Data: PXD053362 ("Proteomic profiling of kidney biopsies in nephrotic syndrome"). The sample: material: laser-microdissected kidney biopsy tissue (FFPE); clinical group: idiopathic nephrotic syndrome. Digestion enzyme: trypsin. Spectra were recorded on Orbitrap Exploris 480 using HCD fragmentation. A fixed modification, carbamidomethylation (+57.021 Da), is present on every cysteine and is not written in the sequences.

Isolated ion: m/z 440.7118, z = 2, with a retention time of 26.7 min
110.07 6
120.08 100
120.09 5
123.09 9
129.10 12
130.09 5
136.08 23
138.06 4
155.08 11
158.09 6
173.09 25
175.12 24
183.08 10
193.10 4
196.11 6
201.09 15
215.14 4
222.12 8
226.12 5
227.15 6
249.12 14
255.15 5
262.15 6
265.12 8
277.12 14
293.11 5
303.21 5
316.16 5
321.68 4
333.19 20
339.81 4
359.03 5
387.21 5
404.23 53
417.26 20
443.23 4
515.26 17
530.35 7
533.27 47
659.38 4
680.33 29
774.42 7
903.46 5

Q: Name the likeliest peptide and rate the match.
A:
1) EAFEAASR 99%

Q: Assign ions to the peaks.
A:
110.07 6 n/a
120.08 100 imm. F
120.09 5 n/a
123.09 9 n/a
129.10 12 n/a
130.09 5 n/a
136.08 23 n/a
138.06 4 n/a
155.08 11 n/a
158.09 6 y1-NH3
173.09 25 a2
175.12 24 y1
183.08 10 b2-H2O
193.10 4 n/a
196.11 6 n/a
201.09 15 b2
215.14 4 n/a
222.12 8 n/a
226.12 5 n/a
227.15 6 n/a
249.12 14 internal FE-CO
255.15 5 n/a
262.15 6 y2
265.12 8 n/a
277.12 14 internal FE
293.11 5 n/a
303.21 5 n/a
316.16 5 y3-NH3
321.68 4 n/a
333.19 20 y3
339.81 4 n/a
359.03 5 n/a
387.21 5 n/a
404.23 53 y4
417.26 20 n/a
443.23 4 n/a
515.26 17 y5-H2O
530.35 7 n/a
533.27 47 y5
659.38 4 n/a
680.33 29 y6
774.42 7 n/a
903.46 5 n/a